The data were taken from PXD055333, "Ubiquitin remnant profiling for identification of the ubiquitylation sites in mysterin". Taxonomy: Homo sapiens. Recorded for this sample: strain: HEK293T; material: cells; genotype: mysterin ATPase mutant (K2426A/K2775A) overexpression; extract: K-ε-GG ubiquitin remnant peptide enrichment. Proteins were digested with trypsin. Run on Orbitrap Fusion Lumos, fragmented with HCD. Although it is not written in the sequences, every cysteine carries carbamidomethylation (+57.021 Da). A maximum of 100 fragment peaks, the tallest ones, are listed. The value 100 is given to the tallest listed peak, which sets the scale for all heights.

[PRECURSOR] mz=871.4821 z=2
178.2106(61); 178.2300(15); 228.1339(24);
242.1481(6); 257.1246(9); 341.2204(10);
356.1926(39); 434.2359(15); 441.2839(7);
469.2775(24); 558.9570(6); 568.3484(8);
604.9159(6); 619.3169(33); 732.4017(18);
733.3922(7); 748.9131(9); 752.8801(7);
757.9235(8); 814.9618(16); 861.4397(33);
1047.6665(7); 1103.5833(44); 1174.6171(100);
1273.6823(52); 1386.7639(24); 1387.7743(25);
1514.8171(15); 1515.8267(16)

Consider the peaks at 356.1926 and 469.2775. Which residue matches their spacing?
The peaks are 113.0849 apart, matching leucine or isoleucine (L/I) with residue mass 113.0841.

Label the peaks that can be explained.
1174.6171 [y10] | 1273.6823 [y11] | 1103.5833 [y9] | 356.1926 [b3] | 861.4397 [y8] | 619.3169 [y6] | 1387.7743 [y12 iso1] | 228.1339 [b2] | 1386.7639 [y12] | 469.2775 [b4] | 732.4017 [y7] | 1515.8267 [y13 iso1] | 1514.8171 [y13] | 434.2359 [y4] | 341.2204 [int QLV] | 257.1246 [int QQ] | 748.9131 [y13-H2O²⁺] | 757.9235 [y13²⁺] | 568.3484 [b5] | 441.2839 [a4] | 242.1481 [int QL]

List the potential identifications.
1. VQQLVAK[GG]ELGQTGTR, probability 0.99

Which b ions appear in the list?
b2, b3, b4 and b5.